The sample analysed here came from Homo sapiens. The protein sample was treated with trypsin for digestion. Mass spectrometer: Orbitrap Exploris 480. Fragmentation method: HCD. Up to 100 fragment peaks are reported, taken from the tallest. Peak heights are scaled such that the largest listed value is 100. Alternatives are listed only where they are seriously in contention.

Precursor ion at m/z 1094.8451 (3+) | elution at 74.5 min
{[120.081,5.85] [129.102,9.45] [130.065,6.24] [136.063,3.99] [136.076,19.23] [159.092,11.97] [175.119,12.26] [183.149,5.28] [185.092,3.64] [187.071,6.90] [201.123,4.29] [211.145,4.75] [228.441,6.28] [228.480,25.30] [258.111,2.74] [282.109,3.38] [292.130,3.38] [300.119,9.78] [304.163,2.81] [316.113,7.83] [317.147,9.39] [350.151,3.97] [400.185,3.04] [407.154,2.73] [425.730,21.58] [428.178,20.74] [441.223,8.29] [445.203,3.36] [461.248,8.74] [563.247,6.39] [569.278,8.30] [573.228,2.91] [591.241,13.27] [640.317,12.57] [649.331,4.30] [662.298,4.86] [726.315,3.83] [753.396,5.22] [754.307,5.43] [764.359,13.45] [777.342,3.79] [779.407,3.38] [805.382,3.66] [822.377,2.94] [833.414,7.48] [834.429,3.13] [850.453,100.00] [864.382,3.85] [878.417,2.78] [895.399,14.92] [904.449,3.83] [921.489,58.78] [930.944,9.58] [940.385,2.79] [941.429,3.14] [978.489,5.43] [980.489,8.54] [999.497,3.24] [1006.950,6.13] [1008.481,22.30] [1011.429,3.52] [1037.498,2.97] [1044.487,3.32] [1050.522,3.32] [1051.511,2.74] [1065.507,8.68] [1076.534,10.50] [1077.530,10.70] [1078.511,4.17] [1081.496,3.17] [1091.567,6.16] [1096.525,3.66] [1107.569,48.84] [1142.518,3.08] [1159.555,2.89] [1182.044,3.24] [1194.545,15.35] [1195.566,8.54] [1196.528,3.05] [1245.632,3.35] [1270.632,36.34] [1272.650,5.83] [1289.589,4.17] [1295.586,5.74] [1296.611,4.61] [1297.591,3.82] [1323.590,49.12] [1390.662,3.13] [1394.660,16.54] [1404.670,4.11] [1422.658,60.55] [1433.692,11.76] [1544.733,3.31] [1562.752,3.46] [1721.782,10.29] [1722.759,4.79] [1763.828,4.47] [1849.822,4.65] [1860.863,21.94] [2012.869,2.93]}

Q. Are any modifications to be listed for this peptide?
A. No, there is none to report.

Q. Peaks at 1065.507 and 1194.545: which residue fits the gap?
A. The distance between the peaks is 129.038, which fits the residue mass of glutamate (E), 129.043.

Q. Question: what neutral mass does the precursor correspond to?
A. It comes to 3281.513 Da, via (m/z − 1.00728) × 3.

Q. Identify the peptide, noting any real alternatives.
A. LRSYEDMIGEEVPSDQYYWAPLAQHER
Certainty: 0.99

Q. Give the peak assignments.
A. [(850.453, "y7"), (1422.658, "b12"), (921.489, "y8"), (1323.590, "b11"), (1107.569, "y9"), (1270.632, "y10"), (1008.481, "b8"), (1860.863, "y15"), (425.730, "y7^2"), (428.178, "int. PSDQ"), (136.076, "immonium Y"), (1394.660, "a12"), (1194.545, "b10"), (895.399, "b7"), (764.359, "b6"), (591.241, "int. PSDQY"), (640.317, "y5"), (175.119, "y1"), (159.092, "immonium W"), (1433.692, "y11"), (1721.782, "b15"), (300.119, "int. PSD"), (930.944, "y15^2"), (461.248, "y8^2"), (1065.507, "b9"), (980.489, "a8"), (569.278, "y4"), (441.223, "y3"), (316.113, "int. GEE"), (187.071, "int. GE"), (1006.950, "b17^2"), (1295.586, "a11"), (754.307, "int. PSDQYY"), (183.149, "int. PL-CO"), (753.396, "y6"), (662.298, "b11^2"), (211.145, "int. PL"), (1849.822, "b16"), (1763.828, "y14"), (649.331, "b5"), (350.151, "int. YW"), (185.092, "int. PS"), (282.109, "int. PSD-H2O"), (292.130, "int. QY"), (1544.733, "y12-NH3"), (2012.869, "b17"), (304.163, "y2"), (407.154, "int. DQY")]

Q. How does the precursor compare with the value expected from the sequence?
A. m/z (calc) = 1094.8435; error = +1.4 ppm.

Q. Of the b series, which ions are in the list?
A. b5, b6, b7, b8, b9, b10, b11, b12, b15, b16 and b17.

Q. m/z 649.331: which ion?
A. The peak at m/z 649.331 is assigned to b5, which represents the first 5 residues (LRSYE), charge 1+.

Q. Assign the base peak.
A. m/z 850.453 corresponds to y7, i.e. the last 7 residues (PLAQHER), charge 1+.